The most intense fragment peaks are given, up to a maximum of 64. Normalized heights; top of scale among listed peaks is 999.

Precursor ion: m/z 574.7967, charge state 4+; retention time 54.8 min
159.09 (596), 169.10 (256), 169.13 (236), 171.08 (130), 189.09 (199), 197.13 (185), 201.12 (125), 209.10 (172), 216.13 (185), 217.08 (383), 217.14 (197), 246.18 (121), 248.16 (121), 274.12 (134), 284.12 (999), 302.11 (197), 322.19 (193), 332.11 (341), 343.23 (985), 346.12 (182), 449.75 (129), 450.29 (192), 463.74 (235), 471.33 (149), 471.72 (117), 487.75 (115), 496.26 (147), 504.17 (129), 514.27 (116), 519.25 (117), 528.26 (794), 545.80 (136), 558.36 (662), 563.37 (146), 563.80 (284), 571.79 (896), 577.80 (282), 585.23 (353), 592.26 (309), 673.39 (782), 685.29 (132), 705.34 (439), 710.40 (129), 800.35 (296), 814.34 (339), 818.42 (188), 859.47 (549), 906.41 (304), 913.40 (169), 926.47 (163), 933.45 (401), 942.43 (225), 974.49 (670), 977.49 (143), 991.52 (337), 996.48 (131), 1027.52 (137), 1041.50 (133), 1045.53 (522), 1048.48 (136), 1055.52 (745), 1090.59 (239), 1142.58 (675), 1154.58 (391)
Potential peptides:
1. LKAHLM[Oxidation]SEEVPADWDSKPVK [99%]
Chemical formula: C102H162N26O32S
Calculated monoisotopic mass: 2295.1569 Da
Mass error: +0.3 ppm
Intensity explained: 73%
Backbone bonds with an ion: 13 of 19
Protein: Protein disulfide-isomerase (MEDL_49254, A0A8S3TYR7)
Protein positions: 347-366
Protein's organism: Mytilus edulis
Neutral mass: 2295.158 Da
Fragment assignments: 159.09 [immonium W]; 169.10 [internal PA]; 169.13 [internal VP-28]; 189.09 [internal SE-28]; 197.13 [internal VP]; 209.10 [internal AH]; 216.13 [internal SK]; 217.08 [internal SE]; 246.18 [y2]; 274.12 [internal DW-28]; 284.12 [internal PAD]; 302.11 [internal DW]; 322.19 [internal AHL]; 343.23 [y3]; 346.12 [internal SEE]; 463.74 [b8(2+)]; 471.33 [y4]; 487.75 [y8(2+)]; 504.17 [internal DWDS]; 514.27 [y9-18(2+)]; 519.25 [b9-18(2+)]; 528.26 [b9(2+)]; 558.36 [y5]; 563.37 [b5]; 571.79 [y10(2+)]; 577.80 [b10(2+)]; 585.23 [internal PADWD]; 673.39 [y6]; 710.40 [b6]; 859.47 [y7]; 926.47 [b8]; 974.49 [y8]; 991.52 [b9-64]; 1027.52 [y9-18]; 1045.53 [y9]; 1055.52 [b9]; 1090.59 [b10-64]; 1142.58 [y10]; 1154.58 [b10]

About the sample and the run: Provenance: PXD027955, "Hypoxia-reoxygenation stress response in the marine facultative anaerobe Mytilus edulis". Sample source (organism): Mytilus edulis. Sample details: material: digestive gland mitochondria; extract: phosphoprotein enrichment; treatment: hypoxia-reoxygenation (10 min anoxia, 15 min reoxygenation). Protein digestion was performed with trypsin. Instrument for these spectra: Q Exactive.